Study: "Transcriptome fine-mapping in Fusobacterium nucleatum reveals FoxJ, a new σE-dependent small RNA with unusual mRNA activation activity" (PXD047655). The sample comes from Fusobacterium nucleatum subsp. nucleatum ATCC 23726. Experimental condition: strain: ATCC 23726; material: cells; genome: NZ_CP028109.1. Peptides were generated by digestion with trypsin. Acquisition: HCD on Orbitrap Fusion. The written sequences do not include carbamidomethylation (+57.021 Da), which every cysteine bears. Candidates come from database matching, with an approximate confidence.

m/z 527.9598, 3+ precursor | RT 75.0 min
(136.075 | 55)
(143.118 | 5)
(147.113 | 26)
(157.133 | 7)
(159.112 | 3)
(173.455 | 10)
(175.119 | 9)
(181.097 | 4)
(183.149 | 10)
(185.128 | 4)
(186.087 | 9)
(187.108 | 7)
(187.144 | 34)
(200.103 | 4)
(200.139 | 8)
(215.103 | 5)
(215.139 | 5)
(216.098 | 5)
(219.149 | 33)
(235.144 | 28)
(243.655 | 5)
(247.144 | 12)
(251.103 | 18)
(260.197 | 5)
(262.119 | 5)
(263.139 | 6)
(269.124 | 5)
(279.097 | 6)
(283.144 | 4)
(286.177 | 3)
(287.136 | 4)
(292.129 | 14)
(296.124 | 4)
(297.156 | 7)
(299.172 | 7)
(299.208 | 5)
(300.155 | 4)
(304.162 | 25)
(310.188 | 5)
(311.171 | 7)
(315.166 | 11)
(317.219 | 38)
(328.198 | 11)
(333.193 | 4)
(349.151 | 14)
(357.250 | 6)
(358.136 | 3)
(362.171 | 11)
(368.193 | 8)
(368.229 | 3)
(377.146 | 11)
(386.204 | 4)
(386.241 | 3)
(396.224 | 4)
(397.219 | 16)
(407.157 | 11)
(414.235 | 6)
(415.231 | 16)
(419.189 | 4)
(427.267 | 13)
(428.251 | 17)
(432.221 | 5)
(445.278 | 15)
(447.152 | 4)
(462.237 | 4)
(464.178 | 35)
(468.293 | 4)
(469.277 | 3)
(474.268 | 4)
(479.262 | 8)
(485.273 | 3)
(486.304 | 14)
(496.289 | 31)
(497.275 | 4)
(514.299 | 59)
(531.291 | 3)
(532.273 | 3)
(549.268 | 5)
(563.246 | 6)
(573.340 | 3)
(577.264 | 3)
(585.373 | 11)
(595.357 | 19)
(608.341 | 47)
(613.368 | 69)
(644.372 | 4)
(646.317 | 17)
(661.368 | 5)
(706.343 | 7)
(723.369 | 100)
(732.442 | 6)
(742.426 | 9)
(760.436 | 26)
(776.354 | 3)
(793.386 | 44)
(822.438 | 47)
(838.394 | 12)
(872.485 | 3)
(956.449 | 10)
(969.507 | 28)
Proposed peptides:
- KAQSVVFVDYQGIK (prob. 0.99)
Modified residues: none; Chemical formula: C73H116N18O21; Calculated monoisotopic mass: 1580.8562 Da; Error: +0.8 ppm; Share of listed intensity explained: 72%; Cleavages seen: 12 of 13
Explained peaks: immonium Y (136.08) | y1 (147.11) | y3^2+ (159.11) | internal QG (186.09) | internal SV (187.11) | internal AQ (200.10) | b2 (200.14) | internal VD (215.10) | internal QS (216.10) | internal VF-28 (219.15) | internal VF (247.14) | internal DY-28 (251.10) | y2 (260.20) | internal AQS-18 (269.12) | internal DY (279.10) | internal SVV (286.18) | internal AQS (287.14) | internal YQ (292.13) | internal QSV-18 (297.16) | internal QGI (299.17) | y3-18 (299.21) | b3-18 (310.19) | b3-17 (311.17) | internal QSV (315.17) | y3 (317.22) | b3 (328.20) | internal YQG (349.15) | internal FVD (362.17) | internal AQSV (386.20) | b4-18 (397.22) | internal DYQ (407.16) | internal QSVV (414.24) | b4 (415.23) | y4-18 (427.27) | y4-17 (428.25) | y4 (445.28) | internal YQGI (462.24) | internal DYQG (464.18) | a5 (486.30) | b5-18 (496.29) | b5-17 (497.28) | b5 (514.30) | a6 (585.37) | b6-18 (595.36) | y5 (608.34) | b6 (613.37) | y6-17 (706.34) | y6 (723.37) | a7 (732.44) | b7-18 (742.43) | b7 (760.44) | y7 (822.44) | y8 (969.51)